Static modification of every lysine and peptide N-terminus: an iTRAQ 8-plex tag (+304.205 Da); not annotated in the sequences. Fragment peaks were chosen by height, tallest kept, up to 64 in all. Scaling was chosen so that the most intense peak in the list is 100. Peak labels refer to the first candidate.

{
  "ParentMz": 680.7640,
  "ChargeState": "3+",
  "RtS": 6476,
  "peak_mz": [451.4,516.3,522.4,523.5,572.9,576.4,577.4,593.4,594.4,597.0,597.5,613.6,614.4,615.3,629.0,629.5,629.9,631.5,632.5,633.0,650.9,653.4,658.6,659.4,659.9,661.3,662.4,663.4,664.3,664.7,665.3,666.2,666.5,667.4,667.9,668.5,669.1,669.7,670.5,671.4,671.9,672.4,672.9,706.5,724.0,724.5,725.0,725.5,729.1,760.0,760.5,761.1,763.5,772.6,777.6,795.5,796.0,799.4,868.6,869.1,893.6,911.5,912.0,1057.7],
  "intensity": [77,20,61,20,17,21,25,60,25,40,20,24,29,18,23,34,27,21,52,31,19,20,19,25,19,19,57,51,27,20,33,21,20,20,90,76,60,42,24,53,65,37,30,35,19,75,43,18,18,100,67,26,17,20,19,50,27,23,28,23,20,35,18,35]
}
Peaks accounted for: y1 +K = 451.4, y2 +A = 522.4, y3 +A = 593.4, y4 +L = 706.5, y5 +A = 777.6, b6^2 = 597.0, b7^2 +A = 632.5, b8^2 +A = 667.9, b9^2 +L = 724.5, b10^2 +A = 760.0, b11^2 +A = 795.5, y3-17 = 576.4, y2 isotope = 523.5, y3 isotope = 594.4
Suggested sequence: KLEAAAAALAAK 0.99
Modified residues: only the fixed ones; Calculated mass: 2039.2871 Da; Mass error: -8.3 ppm; Bond coverage: 6 of 11

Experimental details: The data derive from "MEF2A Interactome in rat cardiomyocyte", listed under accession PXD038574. The material is from Rattus norvegicus. Recorded for this sample: strain: Sprague Dawley; material: primary neonatal cardiomyocytes; treatment: anti-Flag immunoprecipitation; medium: DMEM/F12 with 10% fetal bovine serum; mixed conditions: 3 Flag-MEF2A transfected and 3 non-transfected control IPs. Proteolysis was carried out with trypsin. Instrument and fragmentation method: Orbitrap Fusion, CID. Fragment m/z values are accurate only to about 0.5.